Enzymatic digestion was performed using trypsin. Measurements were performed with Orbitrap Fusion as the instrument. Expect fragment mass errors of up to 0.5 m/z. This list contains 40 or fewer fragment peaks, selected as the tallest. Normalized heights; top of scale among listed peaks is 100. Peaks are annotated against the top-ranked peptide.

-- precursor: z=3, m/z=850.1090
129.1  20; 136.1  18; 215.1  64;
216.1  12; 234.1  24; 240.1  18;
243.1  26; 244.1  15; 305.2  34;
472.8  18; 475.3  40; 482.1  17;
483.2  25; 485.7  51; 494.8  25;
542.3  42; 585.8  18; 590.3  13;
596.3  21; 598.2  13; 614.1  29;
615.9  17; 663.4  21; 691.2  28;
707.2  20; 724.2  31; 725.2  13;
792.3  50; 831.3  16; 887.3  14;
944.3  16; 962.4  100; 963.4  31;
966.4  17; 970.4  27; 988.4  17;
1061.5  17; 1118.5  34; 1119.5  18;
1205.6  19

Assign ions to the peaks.
129.1 y1-H2O+, 136.1 imm(Y), 215.1 a2+, 234.1 y2+, 243.1 b2+, 305.2 y3+, 475.3 y5+, 482.1 b5+, 590.3 y6+, 596.3 b6+, 615.9 b11++, 663.4 b12-H2O++, 691.2 y7+, 707.2 b7-H2O+ or b13-H2O++, 792.3 y8+, 831.3 y9-H2O+, 962.4 y10+, 963.4 y10+ 13C, 966.4 b9+, 1061.5 y11+, 1118.5 y12+, 1119.5 y12+ 13C, 1205.6 y13+

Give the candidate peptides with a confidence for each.
  EIPAANELQYTLSGVIGTTDGIASK 99%

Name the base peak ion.
The annotation at m/z 962.4 is y10+, which stands for the last 10 residues (IGTTDGIASK), charge 1+.

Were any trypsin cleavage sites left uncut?
No missed sites.